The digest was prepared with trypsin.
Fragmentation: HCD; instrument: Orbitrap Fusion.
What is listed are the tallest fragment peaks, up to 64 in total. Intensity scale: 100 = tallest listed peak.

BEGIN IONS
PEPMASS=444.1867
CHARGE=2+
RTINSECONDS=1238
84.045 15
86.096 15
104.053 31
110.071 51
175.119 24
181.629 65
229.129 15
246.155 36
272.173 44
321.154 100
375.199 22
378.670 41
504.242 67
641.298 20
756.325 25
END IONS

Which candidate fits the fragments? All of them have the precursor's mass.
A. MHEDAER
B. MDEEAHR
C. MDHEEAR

The answer is C.

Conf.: firm, 99%
Peak labels: immonium E-H2O at 84.045 | immonium M at 104.053 | immonium H at 110.071 | y1 at 175.119 | y2-NH3 at 229.129 | y2 at 246.155 | y5²⁺ at 321.154 | y3 at 375.199 | y6²⁺ at 378.670 | y4 at 504.242 | y5 at 641.298 | y6 at 756.325